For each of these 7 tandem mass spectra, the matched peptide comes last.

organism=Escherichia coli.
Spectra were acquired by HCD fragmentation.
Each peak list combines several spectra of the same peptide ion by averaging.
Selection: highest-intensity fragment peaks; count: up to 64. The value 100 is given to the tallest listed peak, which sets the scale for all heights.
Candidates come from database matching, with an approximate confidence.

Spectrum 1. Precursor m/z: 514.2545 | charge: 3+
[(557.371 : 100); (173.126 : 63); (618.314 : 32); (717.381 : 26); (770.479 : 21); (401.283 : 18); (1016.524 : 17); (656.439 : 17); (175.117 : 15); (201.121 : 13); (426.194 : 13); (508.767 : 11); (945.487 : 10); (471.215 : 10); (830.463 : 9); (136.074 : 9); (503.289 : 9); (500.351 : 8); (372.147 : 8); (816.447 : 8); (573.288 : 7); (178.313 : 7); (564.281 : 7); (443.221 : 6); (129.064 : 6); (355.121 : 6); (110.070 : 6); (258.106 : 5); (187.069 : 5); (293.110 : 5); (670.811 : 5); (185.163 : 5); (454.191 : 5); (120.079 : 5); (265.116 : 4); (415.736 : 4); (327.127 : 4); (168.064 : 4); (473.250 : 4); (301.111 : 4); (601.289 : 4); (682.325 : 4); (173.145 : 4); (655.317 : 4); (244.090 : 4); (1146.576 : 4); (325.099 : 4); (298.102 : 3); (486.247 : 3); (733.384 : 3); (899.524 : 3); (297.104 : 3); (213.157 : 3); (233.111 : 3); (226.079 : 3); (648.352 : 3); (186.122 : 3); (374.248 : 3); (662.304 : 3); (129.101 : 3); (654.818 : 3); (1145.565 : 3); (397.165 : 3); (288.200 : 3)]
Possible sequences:
  SLY(diox)EADLVDEAKR | 99%
Modified residues: dioxidation on Y3
Monoisotopic mass: 1539.7417 Da
Bonds covered: 10 of 12
Source protein: Phosphoglycerate kinase (pgk, P0A799)
Assignments:
[(557.371 : 100) <?>; (173.126 : 63) <a2>; (618.314 : 32) <y5>; (717.381 : 26) <y6>; (770.479 : 21) <?>; (401.283 : 18) <?>; (1016.524 : 17) <y9>; (656.439 : 17) <?>; (175.117 : 15) <y1>; (201.121 : 13) <b2>; (426.194 : 13) <?>; (508.767 : 11) <y9++>; (945.487 : 10) <y8>; (471.215 : 10) <?>; (830.463 : 9) <y7>; (136.074 : 9) <imm(Y)>; (503.289 : 9) <y4>; (500.351 : 8) <?>; (372.147 : 8) <?>; (816.447 : 8) <?>; (573.288 : 7) <y10++>; (178.313 : 7) <?>; (564.281 : 7) <y10-H2O++>; (443.221 : 6) <?>; (129.064 : 6) <?>; (355.121 : 6) <?>; (110.070 : 6) <?>; (258.106 : 5) <?>; (187.069 : 5) <int(AD)>; (293.110 : 5) <?>; (670.811 : 5) <y11++>; (185.163 : 5) <int(LV-CO)>; (454.191 : 5) <?>; (120.079 : 5) <?>; (265.116 : 4) <?>; (415.736 : 4) <y7++>; (327.127 : 4) <?>; (168.064 : 4) <?>; (473.250 : 4) <y8++>; (301.111 : 4) <?>; (601.289 : 4) <y5-NH3>; (682.325 : 4) <?>; (173.145 : 4) <?>; (655.317 : 4) <?>; (244.090 : 4) <?>; (1146.576 : 4) <y10 13C>; (325.099 : 4) <int(Y(diox)E)>; (298.102 : 3) <?>; (486.247 : 3) <?>; (733.384 : 3) <?>; (899.524 : 3) <?>; (297.104 : 3) <int(Y(diox)E-CO)>; (213.157 : 3) <int(LV)>; (233.111 : 3) <?>; (226.079 : 3) <?>; (648.352 : 3) <?>; (186.122 : 3) <?>; (374.248 : 3) <y3>; (662.304 : 3) <y11-NH3++>; (129.101 : 3) <?>; (654.818 : 3) <?>; (1145.565 : 3) <y10>; (397.165 : 3) <?>; (288.200 : 3) <?>]

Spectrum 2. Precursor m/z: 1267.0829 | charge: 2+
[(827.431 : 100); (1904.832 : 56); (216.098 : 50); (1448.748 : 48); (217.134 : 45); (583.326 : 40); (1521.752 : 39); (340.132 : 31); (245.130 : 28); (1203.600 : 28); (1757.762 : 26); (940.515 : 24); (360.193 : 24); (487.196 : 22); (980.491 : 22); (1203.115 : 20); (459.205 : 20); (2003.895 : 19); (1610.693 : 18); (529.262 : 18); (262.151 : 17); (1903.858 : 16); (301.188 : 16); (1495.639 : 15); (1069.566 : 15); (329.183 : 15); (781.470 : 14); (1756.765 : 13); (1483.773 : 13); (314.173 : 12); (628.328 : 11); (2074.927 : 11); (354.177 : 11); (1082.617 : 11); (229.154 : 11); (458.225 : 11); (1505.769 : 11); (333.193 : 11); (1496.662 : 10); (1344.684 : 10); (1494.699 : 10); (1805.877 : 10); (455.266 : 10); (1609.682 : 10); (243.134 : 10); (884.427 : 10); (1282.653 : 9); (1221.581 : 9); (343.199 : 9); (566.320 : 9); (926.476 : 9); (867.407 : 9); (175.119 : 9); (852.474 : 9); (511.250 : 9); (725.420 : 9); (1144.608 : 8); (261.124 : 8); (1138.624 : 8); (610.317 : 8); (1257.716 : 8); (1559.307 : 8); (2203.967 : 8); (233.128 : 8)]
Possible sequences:
  SQIEAVFFDCDGTLVDSEVICSR | 90%
Modified residues: none
Monoisotopic mass: 2532.1512 Da
Bonds covered: 8 of 22
Assignments:
[(827.431 : 100) <?>; (1904.832 : 56) <?>; (216.098 : 50) <b2>; (1448.748 : 48) <?>; (217.134 : 45) <?>; (583.326 : 40) <?>; (1521.752 : 39) <?>; (340.132 : 31) <?>; (245.130 : 28) <?>; (1203.600 : 28) <y11-H2O>; (1757.762 : 26) <?>; (940.515 : 24) <?>; (360.193 : 24) <?>; (487.196 : 22) <?>; (980.491 : 22) <?>; (1203.115 : 20) <?>; (459.205 : 20) <?>; (2003.895 : 19) <?>; (1610.693 : 18) <?>; (529.262 : 18) <b5>; (262.151 : 17) <y2>; (1903.858 : 16) <?>; (301.188 : 16) <a3>; (1495.639 : 15) <?>; (1069.566 : 15) <?>; (329.183 : 15) <b3>; (781.470 : 14) <?>; (1756.765 : 13) <?>; (1483.773 : 13) <?>; (314.173 : 12) <int(IEA)>; (628.328 : 11) <b6>; (2074.927 : 11) <?>; (354.177 : 11) <?>; (1082.617 : 11) <?>; (229.154 : 11) <?>; (458.225 : 11) <b4>; (1505.769 : 11) <?>; (333.193 : 11) <?>; (1496.662 : 10) <y14>; (1344.684 : 10) <?>; (1494.699 : 10) <?>; (1805.877 : 10) <?>; (455.266 : 10) <?>; (1609.682 : 10) <?>; (243.134 : 10) <?>; (884.427 : 10) <?>; (1282.653 : 9) <?>; (1221.581 : 9) <?>; (343.199 : 9) <?>; (566.320 : 9) <?>; (926.476 : 9) <?>; (867.407 : 9) <?>; (175.119 : 9) <y1>; (852.474 : 9) <?>; (511.250 : 9) <b5-H2O>; (725.420 : 9) <?>; (1144.608 : 8) <?>; (261.124 : 8) <?>; (1138.624 : 8) <?>; (610.317 : 8) <b6-H2O>; (1257.716 : 8) <?>; (1559.307 : 8) <?>; (2203.967 : 8) <?>; (233.128 : 8) <?>]

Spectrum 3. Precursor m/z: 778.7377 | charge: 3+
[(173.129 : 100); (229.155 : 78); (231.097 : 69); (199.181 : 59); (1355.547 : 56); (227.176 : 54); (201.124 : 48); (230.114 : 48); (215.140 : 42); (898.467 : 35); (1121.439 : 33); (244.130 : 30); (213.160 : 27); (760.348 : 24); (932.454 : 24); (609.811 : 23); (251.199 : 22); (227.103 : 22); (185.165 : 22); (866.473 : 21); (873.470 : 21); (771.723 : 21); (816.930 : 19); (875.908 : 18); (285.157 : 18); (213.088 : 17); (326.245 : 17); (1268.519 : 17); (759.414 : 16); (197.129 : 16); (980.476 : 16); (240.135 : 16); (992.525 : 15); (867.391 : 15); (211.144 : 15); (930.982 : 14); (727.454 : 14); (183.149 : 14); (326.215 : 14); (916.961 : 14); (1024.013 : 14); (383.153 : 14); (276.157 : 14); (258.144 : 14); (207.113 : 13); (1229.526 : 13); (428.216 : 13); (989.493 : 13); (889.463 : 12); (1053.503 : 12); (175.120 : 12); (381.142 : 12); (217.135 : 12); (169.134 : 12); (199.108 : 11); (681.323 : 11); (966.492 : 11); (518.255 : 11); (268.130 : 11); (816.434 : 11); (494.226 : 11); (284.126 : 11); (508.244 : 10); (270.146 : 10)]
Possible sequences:
  LLEIIACPVCNGKLWYNQEK | 90%
Modified residues: none
Monoisotopic mass: 2333.1912 Da
Bonds covered: 6 of 19
Source protein: UPF0434 protein YcaR (ycaR, P0AAZ7)
Assignments:
[(173.129 : 100) <?>; (229.155 : 78) <?>; (231.097 : 69) <?>; (199.181 : 59) <a2>; (1355.547 : 56) <?>; (227.176 : 54) <b2>; (201.124 : 48) <?>; (230.114 : 48) <?>; (215.140 : 42) <?>; (898.467 : 35) <?>; (1121.439 : 33) <?>; (244.130 : 30) <?>; (213.160 : 27) <?>; (760.348 : 24) <?>; (932.454 : 24) <?>; (609.811 : 23) <?>; (251.199 : 22) <?>; (227.103 : 22) <?>; (185.165 : 22) <?>; (866.473 : 21) <?>; (873.470 : 21) <?>; (771.723 : 21) <?>; (816.930 : 19) <?>; (875.908 : 18) <?>; (285.157 : 18) <?>; (213.088 : 17) <?>; (326.245 : 17) <?>; (1268.519 : 17) <?>; (759.414 : 16) <?>; (197.129 : 16) <?>; (980.476 : 16) <y7>; (240.135 : 16) <?>; (992.525 : 15) <?>; (867.391 : 15) <y6>; (211.144 : 15) <?>; (930.982 : 14) <?>; (727.454 : 14) <?>; (183.149 : 14) <?>; (326.215 : 14) <?>; (916.961 : 14) <?>; (1024.013 : 14) <?>; (383.153 : 14) <?>; (276.157 : 14) <y2>; (258.144 : 14) <y2-H2O>; (207.113 : 13) <?>; (1229.526 : 13) <?>; (428.216 : 13) <?>; (989.493 : 13) <?>; (889.463 : 12) <?>; (1053.503 : 12) <?>; (175.120 : 12) <?>; (381.142 : 12) <?>; (217.135 : 12) <?>; (169.134 : 12) <?>; (199.108 : 11) <?>; (681.323 : 11) <y5>; (966.492 : 11) <?>; (518.255 : 11) <y4>; (268.130 : 11) <?>; (816.434 : 11) <?>; (494.226 : 11) <?>; (284.126 : 11) <?>; (508.244 : 10) <?>; (270.146 : 10) <?>]

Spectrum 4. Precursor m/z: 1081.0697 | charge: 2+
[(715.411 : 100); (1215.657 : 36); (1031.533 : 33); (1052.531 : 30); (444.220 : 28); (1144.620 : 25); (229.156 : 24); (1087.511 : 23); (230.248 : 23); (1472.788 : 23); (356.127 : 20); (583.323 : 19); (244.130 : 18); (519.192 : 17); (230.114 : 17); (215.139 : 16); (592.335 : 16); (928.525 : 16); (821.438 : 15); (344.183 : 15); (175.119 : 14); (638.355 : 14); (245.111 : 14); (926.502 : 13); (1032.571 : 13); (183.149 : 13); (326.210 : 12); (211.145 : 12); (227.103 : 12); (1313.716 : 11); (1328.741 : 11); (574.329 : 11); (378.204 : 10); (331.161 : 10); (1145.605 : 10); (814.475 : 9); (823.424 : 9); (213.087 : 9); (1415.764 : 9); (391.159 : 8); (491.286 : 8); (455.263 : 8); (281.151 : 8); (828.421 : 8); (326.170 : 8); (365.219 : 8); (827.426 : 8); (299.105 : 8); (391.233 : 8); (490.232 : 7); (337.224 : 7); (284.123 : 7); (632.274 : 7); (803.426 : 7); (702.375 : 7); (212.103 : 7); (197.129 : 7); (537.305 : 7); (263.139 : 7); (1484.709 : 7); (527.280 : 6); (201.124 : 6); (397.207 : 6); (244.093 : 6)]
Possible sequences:
  (prop)-ELGYLGSLAIC(cam)NVPGSSLVR | 90%
Modified residues: propionylation on the N-terminus and carbamidomethylation on C11
Monoisotopic mass: 2160.1249 Da
Bonds covered: 5 of 19
Source protein: Glutamine--fructose-6-phosphate aminotransferase [isomerizing] (glmS, P17169)
Assignments:
[(715.411 : 100) <y7>; (1215.657 : 36) <?>; (1031.533 : 33) <?>; (1052.531 : 30) <?>; (444.220 : 28) <?>; (1144.620 : 25) <?>; (229.156 : 24) <?>; (1087.511 : 23) <?>; (230.248 : 23) <?>; (1472.788 : 23) <y14>; (356.127 : 20) <?>; (583.323 : 19) <?>; (244.130 : 18) <?>; (519.192 : 17) <?>; (230.114 : 17) <?>; (215.139 : 16) <?>; (592.335 : 16) <?>; (928.525 : 16) <y9>; (821.438 : 15) <?>; (344.183 : 15) <?>; (175.119 : 14) <y1>; (638.355 : 14) <?>; (245.111 : 14) <?>; (926.502 : 13) <?>; (1032.571 : 13) <?>; (183.149 : 13) <?>; (326.210 : 12) <?>; (211.145 : 12) <?>; (227.103 : 12) <?>; (1313.716 : 11) <?>; (1328.741 : 11) <?>; (574.329 : 11) <?>; (378.204 : 10) <?>; (331.161 : 10) <?>; (1145.605 : 10) <?>; (814.475 : 9) <y8>; (823.424 : 9) <?>; (213.087 : 9) <?>; (1415.764 : 9) <?>; (391.159 : 8) <?>; (491.286 : 8) <?>; (455.263 : 8) <?>; (281.151 : 8) <b2-H2O>; (828.421 : 8) <?>; (326.170 : 8) <?>; (365.219 : 8) <?>; (827.426 : 8) <?>; (299.105 : 8) <?>; (391.233 : 8) <?>; (490.232 : 7) <?>; (337.224 : 7) <?>; (284.123 : 7) <?>; (632.274 : 7) <?>; (803.426 : 7) <?>; (702.375 : 7) <?>; (212.103 : 7) <?>; (197.129 : 7) <?>; (537.305 : 7) <?>; (263.139 : 7) <?>; (1484.709 : 7) <?>; (527.280 : 6) <?>; (201.124 : 6) <?>; (397.207 : 6) <?>; (244.093 : 6) <?>]

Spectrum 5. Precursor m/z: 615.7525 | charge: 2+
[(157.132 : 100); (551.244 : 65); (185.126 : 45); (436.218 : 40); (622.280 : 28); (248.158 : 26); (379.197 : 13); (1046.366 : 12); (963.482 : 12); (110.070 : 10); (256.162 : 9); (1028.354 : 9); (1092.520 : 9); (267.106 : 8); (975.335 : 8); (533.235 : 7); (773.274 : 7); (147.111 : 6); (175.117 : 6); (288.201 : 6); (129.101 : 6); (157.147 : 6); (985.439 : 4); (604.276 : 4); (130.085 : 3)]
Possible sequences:
  AIASDC(triox)ADGMTK | 99%
Modified residues: trioxidation on C6
Monoisotopic mass: 1229.4904 Da
Bonds covered: 9 of 11
Source protein: Dihydrolipoyl dehydrogenase (lpdA, P0A9P0)
Assignments:
[(157.132 : 100) <a2>; (551.244 : 65) <y5>; (185.126 : 45) <b2>; (436.218 : 40) <y4>; (622.280 : 28) <y6>; (248.158 : 26) <y2>; (379.197 : 13) <y3>; (1046.366 : 12) <y10>; (963.482 : 12) <?>; (110.070 : 10) <?>; (256.162 : 9) <b3>; (1028.354 : 9) <y10-H2O>; (1092.520 : 9) <?>; (267.106 : 8) <?>; (975.335 : 8) <y9>; (533.235 : 7) <y5-H2O>; (773.274 : 7) <y7>; (147.111 : 6) <y1>; (175.117 : 6) <?>; (288.201 : 6) <?>; (129.101 : 6) <y1-H2O>; (157.147 : 6) <?>; (985.439 : 4) <?>; (604.276 : 4) <y6-H2O>; (130.085 : 3) <y1-NH3>]

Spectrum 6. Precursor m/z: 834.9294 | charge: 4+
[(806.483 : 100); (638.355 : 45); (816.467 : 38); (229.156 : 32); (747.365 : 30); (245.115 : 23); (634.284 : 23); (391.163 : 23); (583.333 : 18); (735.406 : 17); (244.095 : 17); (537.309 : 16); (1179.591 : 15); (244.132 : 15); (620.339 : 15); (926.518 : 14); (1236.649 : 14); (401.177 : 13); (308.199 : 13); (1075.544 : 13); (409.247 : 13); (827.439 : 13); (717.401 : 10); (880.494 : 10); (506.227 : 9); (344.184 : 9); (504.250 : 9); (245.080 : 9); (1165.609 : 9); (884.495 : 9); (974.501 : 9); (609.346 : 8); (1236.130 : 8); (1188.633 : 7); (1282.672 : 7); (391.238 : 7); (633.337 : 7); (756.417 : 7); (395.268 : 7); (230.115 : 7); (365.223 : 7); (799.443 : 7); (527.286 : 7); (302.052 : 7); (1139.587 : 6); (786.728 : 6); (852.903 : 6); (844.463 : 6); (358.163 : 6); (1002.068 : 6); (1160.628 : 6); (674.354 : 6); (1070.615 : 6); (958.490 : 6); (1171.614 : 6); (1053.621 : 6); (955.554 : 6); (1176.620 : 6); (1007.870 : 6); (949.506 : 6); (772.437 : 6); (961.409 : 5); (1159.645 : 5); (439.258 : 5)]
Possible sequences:
  NEFIIGVAYDSDIDQVKQILTNIIQSEDR | 90%
Modified residues: none
Monoisotopic mass: 3335.6885 Da
Bonds covered: 13 of 28
Source protein: Small-conductance mechanosensitive channel (mscS, P0C0S1)
Assignments:
[(806.483 : 100) <?>; (638.355 : 45) <?>; (816.467 : 38) <a8>; (229.156 : 32) <?>; (747.365 : 30) <y6>; (245.115 : 23) <?>; (634.284 : 23) <y5>; (391.163 : 23) <b3>; (583.333 : 18) <?>; (735.406 : 17) <?>; (244.095 : 17) <b2>; (537.309 : 16) <?>; (1179.591 : 15) <?>; (244.132 : 15) <?>; (620.339 : 15) <?>; (926.518 : 14) <?>; (1236.649 : 14) <?>; (401.177 : 13) <y3-H2O>; (308.199 : 13) <?>; (1075.544 : 13) <y9>; (409.247 : 13) <?>; (827.439 : 13) <b8-NH3>; (717.401 : 10) <?>; (880.494 : 10) <?>; (506.227 : 9) <y4>; (344.184 : 9) <?>; (504.250 : 9) <b4>; (245.080 : 9) <?>; (1165.609 : 9) <y20++>; (884.495 : 9) <y15-NH3++>; (974.501 : 9) <y8>; (609.346 : 8) <?>; (1236.130 : 8) <?>; (1188.633 : 7) <y10>; (1282.672 : 7) <y22++>; (391.238 : 7) <?>; (633.337 : 7) <?>; (756.417 : 7) <?>; (395.268 : 7) <?>; (230.115 : 7) <?>; (365.223 : 7) <?>; (799.443 : 7) <?>; (527.286 : 7) <?>; (302.052 : 7) <?>; (1139.587 : 6) <?>; (786.728 : 6) <?>; (852.903 : 6) <?>; (844.463 : 6) <b8>; (358.163 : 6) <?>; (1002.068 : 6) <?>; (1160.628 : 6) <?>; (674.354 : 6) <b6>; (1070.615 : 6) <?>; (958.490 : 6) <?>; (1171.614 : 6) <y10-NH3>; (1053.621 : 6) <?>; (955.554 : 6) <?>; (1176.620 : 6) <?>; (1007.870 : 6) <?>; (949.506 : 6) <?>; (772.437 : 6) <?>; (961.409 : 5) <?>; (1159.645 : 5) <?>; (439.258 : 5) <?>]

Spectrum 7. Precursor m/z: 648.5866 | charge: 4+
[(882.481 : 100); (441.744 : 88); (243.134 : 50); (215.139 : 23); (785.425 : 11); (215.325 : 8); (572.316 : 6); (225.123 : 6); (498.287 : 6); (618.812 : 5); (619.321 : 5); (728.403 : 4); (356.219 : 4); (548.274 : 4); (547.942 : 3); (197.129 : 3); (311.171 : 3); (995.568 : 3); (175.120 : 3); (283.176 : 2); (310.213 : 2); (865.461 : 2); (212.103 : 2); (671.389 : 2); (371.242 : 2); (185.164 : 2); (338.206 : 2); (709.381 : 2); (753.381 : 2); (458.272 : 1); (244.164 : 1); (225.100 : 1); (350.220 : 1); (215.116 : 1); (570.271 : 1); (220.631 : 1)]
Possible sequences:
  M(ox)SKSENLYSAARELIPGGVNSPVR | 90%
Modified residues: oxidation on M1
Monoisotopic mass: 2590.3173 Da
Bonds covered: 9 of 23
Source protein: Glutamate-1-semialdehyde 2,1-aminomutase (hemL, P23893)
Assignments:
[(882.481 : 100) <y9>; (441.744 : 88) <y9++>; (243.134 : 50) <int(EL)>; (215.139 : 23) <int(EL-CO)>; (785.425 : 11) <y8>; (215.325 : 8) <?>; (572.316 : 6) <y5>; (225.123 : 6) <int(EL-H2O)>; (498.287 : 6) <y10++>; (618.812 : 5) <?>; (619.321 : 5) <?>; (728.403 : 4) <y7>; (356.219 : 4) <int(ELI)>; (548.274 : 4) <?>; (547.942 : 3) <?>; (197.129 : 3) <int(PV)>; (311.171 : 3) <int(PGGV)>; (995.568 : 3) <y10>; (175.120 : 3) <y1>; (283.176 : 2) <?>; (310.213 : 2) <?>; (865.461 : 2) <y9-NH3>; (212.103 : 2) <int(PGG)>; (671.389 : 2) <y6>; (371.242 : 2) <y3>; (185.164 : 2) <?>; (338.206 : 2) <int(ELI-H2O)>; (709.381 : 2) <?>; (753.381 : 2) <?>; (458.272 : 1) <y4>; (244.164 : 1) <?>; (225.100 : 1) <?>; (350.220 : 1) <?>; (215.116 : 1) <?>; (570.271 : 1) <?>; (220.631 : 1) <y4-H2O++>]